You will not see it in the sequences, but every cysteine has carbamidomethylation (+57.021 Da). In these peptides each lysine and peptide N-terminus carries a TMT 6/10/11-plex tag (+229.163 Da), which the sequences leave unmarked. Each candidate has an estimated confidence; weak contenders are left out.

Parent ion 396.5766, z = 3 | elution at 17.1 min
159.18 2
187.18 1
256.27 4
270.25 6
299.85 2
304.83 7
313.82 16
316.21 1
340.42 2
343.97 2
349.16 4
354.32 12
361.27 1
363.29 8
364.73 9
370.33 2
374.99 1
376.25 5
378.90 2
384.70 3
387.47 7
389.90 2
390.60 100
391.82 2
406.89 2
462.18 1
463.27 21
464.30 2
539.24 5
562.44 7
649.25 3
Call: ATHSVSK
Assignment confidence: 0.98
Modified residues: only the fixed ones
Chemical formula: C46[13C]8H92N12[15N]2O15
Share of listed intensity explained: 81%
Protein: Netrin receptor DCC (Dcc, P70211)
Position in protein: 1134-1140
Species: Mus musculus
Residues the ladder does not order: A1-H3
Peak assignments: {"y(1)": 376.25, "y(2)": 463.27, "y(3)": 562.44, "y(4)": 649.25, "b(3)": 539.24, "b(3)^2": 270.25, "b(4)^2": 313.82, "b(5)^2": 363.29, "y(5)-18^2": 384.70, "b(4)-18^2": 304.83, "b(5)-18^2": 354.32, "precursor-18^3": 390.60, "y(2) iso1": 464.30}

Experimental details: Origin (species): Mus musculus. Proteins were proteolysed with trypsin. Spectra were acquired by CID fragmentation. Fragment tolerance: 0.5 m/z.